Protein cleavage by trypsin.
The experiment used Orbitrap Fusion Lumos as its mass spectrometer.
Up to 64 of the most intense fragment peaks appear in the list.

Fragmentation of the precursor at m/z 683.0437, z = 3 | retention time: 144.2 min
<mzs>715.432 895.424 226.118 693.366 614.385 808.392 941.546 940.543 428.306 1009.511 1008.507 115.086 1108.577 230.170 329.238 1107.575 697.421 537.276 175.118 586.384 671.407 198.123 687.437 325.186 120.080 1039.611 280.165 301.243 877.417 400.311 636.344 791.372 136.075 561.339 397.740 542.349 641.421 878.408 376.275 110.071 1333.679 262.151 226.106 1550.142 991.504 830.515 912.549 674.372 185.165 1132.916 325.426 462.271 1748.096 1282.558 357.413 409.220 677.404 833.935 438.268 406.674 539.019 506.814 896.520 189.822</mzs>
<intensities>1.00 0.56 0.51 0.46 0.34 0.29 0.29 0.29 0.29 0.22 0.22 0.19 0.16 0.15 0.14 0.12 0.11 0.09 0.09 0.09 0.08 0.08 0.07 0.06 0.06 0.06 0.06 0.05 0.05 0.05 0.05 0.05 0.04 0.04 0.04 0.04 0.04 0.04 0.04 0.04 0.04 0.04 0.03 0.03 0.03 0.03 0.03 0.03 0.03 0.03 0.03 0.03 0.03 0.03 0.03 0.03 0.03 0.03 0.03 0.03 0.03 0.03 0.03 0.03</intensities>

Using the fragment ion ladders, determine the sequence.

With a charge of 3+, the precursor at m/z 683.0437 amounts to 2046.109 Da as a neutral molecule.

y series, reading in from the C-terminus, initial value water plus a proton (19.018):
y1 175.118: +156.100 = R
y2 262.151: +87.033 = S
y3 409.220: +147.069 = F
y4 537.276: +128.056 = Q
y5 636.344: +99.068 = V
y6 693.366: +57.022 = G
y7 808.392: +115.026 = perhaps D
y8 895.424: +87.032 = S
y9 1008.507: +113.083 = L/I
y10 1107.575: +99.068 = V
From the final y ion to the whole peptide (MH+): 939.54 = an open gap

With a proton (1.007) as the starting point, the b ladder from the N-terminus reads:
b1 329.238: +328.231 = V with the terminal +229.16
b2 428.306: +99.068 = V
b3 614.385: +186.079 = W
b4 715.432: +101.047 = T
b6 940.543: +225.111 = a gap that fits P + Q (order open)
b7 1039.611: +99.068 = V

That gives (tmt)-VVWT[225.111 Da]VLS[115.026 Da]GVQFSR; these steps do not settle the rest. L = Leu or Ile.

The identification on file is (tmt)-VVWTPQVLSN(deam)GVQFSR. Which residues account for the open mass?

225.111 Da is PQ, whose residues add up to 225.111.
115.026 Da is N(deam), whose residues add up to 115.027.
Total: 2046.110 Da calculated, 2046.109 Da from the precursor.

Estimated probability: 99%
Fragment annotation:
175.118  y1+
262.151  y2+
409.220  y3+
537.276  y4+
636.344  y5+
693.366  y6+
808.392  y7+
895.424  y8+
1008.507  y9+
1107.575  y10+
329.238  b1+
428.306  b2+
614.385  b3+
715.432  b4+
940.543  b6+
1039.611  b7+
791.372  y7-NH3+
877.417  y8-H2O+
697.421  b4-H2O+
301.243  a1+
400.311  a2+
687.437  a4+
912.549  a6+
198.123  PQ-CO internal
226.118  PQ internal
325.186  PQV internal
438.268  PQVL internal
120.080  imm(F)
230.170  whole tag
941.546  b6+ M+1
1009.511  y9+ M+1